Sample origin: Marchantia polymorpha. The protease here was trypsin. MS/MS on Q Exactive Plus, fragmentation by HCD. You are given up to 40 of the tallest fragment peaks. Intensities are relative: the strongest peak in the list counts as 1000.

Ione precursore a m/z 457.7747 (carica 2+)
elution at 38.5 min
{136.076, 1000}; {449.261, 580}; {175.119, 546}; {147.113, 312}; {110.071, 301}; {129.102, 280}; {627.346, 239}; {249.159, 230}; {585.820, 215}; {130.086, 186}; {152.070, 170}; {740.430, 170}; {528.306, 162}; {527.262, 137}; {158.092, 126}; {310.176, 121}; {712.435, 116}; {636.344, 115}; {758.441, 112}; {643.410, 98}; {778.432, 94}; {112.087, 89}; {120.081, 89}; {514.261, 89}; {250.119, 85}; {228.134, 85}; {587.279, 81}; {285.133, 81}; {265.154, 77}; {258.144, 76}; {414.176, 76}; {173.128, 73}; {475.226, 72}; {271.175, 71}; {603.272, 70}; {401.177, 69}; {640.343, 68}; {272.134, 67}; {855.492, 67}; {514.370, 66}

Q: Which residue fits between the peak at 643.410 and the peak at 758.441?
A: Measured gap 115.031 versus residue mass 115.027: a match to aspartate (D).

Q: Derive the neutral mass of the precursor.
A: The expression (m/z − 1.00728) × 2 evaluates to 913.535 Da.

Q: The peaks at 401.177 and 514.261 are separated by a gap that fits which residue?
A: The gap equals 113.084 and corresponds to leucine or isoleucine (L/I), which has a residue mass of 113.084.

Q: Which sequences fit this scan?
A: RDELLLR (very high)

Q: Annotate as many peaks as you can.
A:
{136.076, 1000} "?"; {449.261, 580} "precursor-NH3++"; {175.119, 546} "y1"; {147.113, 312} "?"; {110.071, 301} "?"; {129.102, 280} "?"; {627.346, 239} "b5"; {249.159, 230} "?"; {585.820, 215} "?"; {130.086, 186} "?"; {152.070, 170} "?"; {740.430, 170} "b6"; {528.306, 162} "?"; {527.262, 137} "?"; {158.092, 126} "y1-NH3"; {310.176, 121} "?"; {712.435, 116} "a6"; {636.344, 115} "?"; {758.441, 112} "y6"; {643.410, 98} "y5"; {778.432, 94} "?"; {112.087, 89} "Imm-R-NH3"; {120.081, 89} "?"; {514.261, 89} "b4"; {250.119, 85} "?"; {228.134, 85} "?"; {587.279, 81} "?"; {285.133, 81} "?"; {265.154, 77} "?"; {258.144, 76} "?"; {414.176, 76} "?"; {173.128, 73} "?"; {475.226, 72} "?"; {271.175, 71} "y2-NH3"; {603.272, 70} "?"; {401.177, 69} "b3"; {640.343, 68} "?"; {272.134, 67} "b2"; {855.492, 67} "?"; {514.370, 66} "y4"

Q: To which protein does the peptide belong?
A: GST N-terminal domain-containing protein (AXG93_669s1070, A0A176WAB1), residues 367 to 373 (shared; other genes: 1).